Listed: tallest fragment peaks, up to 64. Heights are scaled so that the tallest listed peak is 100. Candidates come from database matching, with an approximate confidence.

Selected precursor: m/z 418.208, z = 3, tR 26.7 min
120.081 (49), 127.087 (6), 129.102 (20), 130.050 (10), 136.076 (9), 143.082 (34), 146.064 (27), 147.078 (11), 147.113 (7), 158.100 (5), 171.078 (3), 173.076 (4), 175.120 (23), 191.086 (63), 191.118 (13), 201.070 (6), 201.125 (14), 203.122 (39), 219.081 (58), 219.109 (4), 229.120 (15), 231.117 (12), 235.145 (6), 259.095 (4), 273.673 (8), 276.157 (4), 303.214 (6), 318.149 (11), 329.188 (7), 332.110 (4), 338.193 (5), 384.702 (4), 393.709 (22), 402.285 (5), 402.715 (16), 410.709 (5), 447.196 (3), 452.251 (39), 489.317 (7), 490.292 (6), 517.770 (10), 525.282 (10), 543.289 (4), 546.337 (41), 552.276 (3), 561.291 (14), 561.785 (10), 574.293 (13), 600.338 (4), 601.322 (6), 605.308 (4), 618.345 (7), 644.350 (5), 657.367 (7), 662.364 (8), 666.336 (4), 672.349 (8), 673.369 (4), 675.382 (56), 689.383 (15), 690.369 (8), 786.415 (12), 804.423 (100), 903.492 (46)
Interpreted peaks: 175.120 = y1 +R, 303.214 = y2 +K, 402.285 = y3 +V, 489.317 = y4 +S, 546.337 = y5 +G, 273.673 = y5++, 675.382 = y6 +E, 338.193 = y6++, 804.423 = y7 +E, 402.715 = y7++, 903.492 = y8 +V, 452.251 = y8++, 517.770 = y9++ +M, 561.291 = y10++ +S, 219.081 = b2 +MS, 657.367 = y6-H2O, 329.188 = y6-H2O++, 786.415 = y7-H2O, 393.709 = y7-H2O++, 552.276 = y10-H2O++, 201.070 = b2-H2O, 332.110 = b3-H2O, 191.086 = a2, 201.125 = int VE-CO, 203.122 = int MV-CO, 229.120 = int VE, 231.117 = int MV, 259.095 = int EE, 318.149 = int SMV, 447.196 = int SMVE
Leading candidate: MSMVEEGSVKR
Confidence in the match: 0.99
Bond coverage: 10 of 10
Neutral mass: 1251.602 Da
Residues whose order the peaks leave open: none

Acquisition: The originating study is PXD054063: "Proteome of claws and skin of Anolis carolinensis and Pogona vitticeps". Organisms in this study: Anolis carolinensis and Pogona vitticeps. Recorded for this sample: material: back skin. Protease: trypsin. Precursors were fragmented using HCD; instrument: Orbitrap Exploris 480.